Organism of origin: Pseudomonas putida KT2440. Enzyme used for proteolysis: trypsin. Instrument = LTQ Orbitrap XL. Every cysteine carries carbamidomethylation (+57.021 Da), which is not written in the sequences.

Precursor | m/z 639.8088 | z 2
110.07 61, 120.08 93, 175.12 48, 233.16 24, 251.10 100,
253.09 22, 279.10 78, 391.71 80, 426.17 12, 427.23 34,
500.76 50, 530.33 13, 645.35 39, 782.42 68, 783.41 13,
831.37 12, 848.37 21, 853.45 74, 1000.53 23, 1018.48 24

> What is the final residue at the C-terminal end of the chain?
Arginine, written R.

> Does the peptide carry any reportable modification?
Negative.

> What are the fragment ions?
110.07 Imm-H, 120.08 Imm-F, 175.12 y1, 251.10 a2, 253.09 internal HD, 279.10 b2, 391.71 y6^2, 426.17 b3, 427.23 y7^2, 500.76 y8^2, 530.33 y4, 645.35 y5, 782.42 y6, 853.45 y7, 1000.53 y8

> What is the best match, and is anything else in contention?
DYFAHDELLR (confidence 99%)

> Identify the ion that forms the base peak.
Ion: a2. m/z: 251.10. Corresponds to the first 2 residues (DY), charge 1+, minus CO.

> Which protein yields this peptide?
Transcriptional accessory protein (yhgF, Q88R88), residues 292 to 301.

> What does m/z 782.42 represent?
Ion y6 is the peak at m/z 782.42: the last 6 residues (HDELLR), charge 1+.